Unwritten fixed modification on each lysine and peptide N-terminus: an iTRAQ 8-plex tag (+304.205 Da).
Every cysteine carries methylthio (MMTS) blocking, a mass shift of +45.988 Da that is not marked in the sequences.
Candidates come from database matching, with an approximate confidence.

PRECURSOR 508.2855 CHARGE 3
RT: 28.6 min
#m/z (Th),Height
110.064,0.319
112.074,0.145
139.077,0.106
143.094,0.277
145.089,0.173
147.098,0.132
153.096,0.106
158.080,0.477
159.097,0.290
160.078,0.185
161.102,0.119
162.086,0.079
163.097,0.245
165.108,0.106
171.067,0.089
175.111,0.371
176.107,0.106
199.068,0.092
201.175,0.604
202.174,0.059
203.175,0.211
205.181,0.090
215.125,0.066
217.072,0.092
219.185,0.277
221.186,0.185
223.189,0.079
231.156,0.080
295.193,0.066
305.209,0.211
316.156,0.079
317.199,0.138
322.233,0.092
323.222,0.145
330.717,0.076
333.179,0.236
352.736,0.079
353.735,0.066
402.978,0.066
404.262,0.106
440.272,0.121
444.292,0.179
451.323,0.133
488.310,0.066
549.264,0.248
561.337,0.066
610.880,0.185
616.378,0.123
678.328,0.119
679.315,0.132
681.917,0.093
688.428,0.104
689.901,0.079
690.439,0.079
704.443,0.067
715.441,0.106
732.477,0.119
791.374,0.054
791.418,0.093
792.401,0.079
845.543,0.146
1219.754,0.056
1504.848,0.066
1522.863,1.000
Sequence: RATVLESEGTR (90%)
Mods: only the fixed ones
Share of listed intensity explained: 15%
Source protein: Stomatin-like protein 2, mitochondrial (STOML2, Q9UJZ1)
Protein positions: 201-211
Measured neutral mass: 1521.835 Da
Peaks accounted for:
333.179: y3
549.264: y5
791.374: y7
231.156: b1(2+)
317.199: b3(2+)
732.477: b4
845.543: b5
316.156: y3-NH3
616.378: b3-NH3
715.441: b4-NH3
305.209: intact tag

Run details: The origin of the sample is Homo sapiens. Sample conditions: strain: Calu-3; material: cells. Peptides were generated by digestion with trypsin. Spectra were acquired on TripleTOF 5600.